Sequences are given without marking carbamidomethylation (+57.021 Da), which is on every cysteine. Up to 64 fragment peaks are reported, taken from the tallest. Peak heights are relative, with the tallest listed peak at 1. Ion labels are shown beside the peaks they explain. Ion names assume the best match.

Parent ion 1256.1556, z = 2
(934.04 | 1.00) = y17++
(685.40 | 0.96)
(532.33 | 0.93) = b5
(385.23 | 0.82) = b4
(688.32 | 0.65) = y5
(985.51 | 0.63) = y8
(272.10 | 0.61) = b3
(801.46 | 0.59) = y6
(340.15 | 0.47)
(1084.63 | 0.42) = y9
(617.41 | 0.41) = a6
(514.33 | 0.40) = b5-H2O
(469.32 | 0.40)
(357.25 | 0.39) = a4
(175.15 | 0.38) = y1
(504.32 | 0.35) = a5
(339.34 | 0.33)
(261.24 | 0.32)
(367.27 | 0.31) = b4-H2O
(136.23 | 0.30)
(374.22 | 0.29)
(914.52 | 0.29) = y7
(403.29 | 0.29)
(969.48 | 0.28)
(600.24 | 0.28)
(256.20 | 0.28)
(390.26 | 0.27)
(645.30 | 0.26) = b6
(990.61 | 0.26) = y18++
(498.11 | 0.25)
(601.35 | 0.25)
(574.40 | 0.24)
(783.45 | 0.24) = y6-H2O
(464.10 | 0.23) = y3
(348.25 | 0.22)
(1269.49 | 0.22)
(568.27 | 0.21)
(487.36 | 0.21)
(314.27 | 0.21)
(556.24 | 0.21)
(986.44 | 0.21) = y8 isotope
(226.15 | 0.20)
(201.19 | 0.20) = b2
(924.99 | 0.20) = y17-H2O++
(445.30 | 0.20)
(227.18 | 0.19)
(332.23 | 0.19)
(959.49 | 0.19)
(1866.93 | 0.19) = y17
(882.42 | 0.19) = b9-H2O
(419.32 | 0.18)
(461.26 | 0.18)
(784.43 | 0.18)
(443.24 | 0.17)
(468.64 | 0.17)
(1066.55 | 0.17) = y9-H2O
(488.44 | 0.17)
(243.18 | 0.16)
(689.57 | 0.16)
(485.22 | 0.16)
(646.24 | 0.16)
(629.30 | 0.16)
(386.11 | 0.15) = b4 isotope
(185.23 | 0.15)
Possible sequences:
#1 EAALFLPTGTQANLVALLSHCER (prob. 99%)
Molecular formula: C110H179N31O34S
Calculated mass: 2510.2951 Da
Precursor error: +0.6 ppm
Share of listed intensity explained: 53%
Cleavages seen: 12 of 22
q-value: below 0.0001
Neutral mass: 2510.297 Da
Order taken from the database: E1-A2, P7-L14, S19-H20, C21-E22

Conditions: Sample origin: Salmonella phage SPN3US. The digest was prepared with trypsin. Spectrometer: Orbitrap Fusion Lumos. Fragments were measured at unit resolution, so match them within 0.5 m/z.